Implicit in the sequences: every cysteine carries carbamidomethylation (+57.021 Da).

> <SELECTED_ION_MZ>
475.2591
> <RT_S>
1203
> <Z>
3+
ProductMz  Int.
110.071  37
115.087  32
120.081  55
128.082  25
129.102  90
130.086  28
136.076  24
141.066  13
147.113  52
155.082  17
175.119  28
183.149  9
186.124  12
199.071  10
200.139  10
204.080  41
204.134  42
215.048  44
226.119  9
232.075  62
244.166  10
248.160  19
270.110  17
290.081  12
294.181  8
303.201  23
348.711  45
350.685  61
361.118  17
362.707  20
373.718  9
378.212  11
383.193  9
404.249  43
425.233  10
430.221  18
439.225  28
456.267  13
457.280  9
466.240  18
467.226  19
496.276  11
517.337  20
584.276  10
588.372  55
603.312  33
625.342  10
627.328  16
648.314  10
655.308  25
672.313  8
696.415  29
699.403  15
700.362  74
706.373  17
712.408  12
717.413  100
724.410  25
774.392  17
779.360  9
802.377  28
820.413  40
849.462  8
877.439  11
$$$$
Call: GRKEPGVPGELER [highly likely, 90%]
Modified residues: none | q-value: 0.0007
Peak annotations:
y1: 175.119
y6^2: 350.685
b7^2: 362.707
y5: 603.312
b6: 625.342
a7: 696.415
y6: 700.362
b7: 724.410

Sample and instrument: Organisms in this study: Homo sapiens and Mus musculus. Mouse cerebellum lysed in 8 M urea, in-solution trypsin digestion, label-free nLC-ESI-MS/MS on Orbitrap Exploris 480; sacsin immunoprecipitation eluates from differentiated SH-SY5Y cells analysed on Q Exactive HF. Experimental condition: strain: C57BL/6; material: cerebellum; genotype: wild type; extract: whole tissue lysate (8 M urea); method: Orbitrap Exploris 480. Proteins were digested with trypsin. Peptides were fragmented with HCD.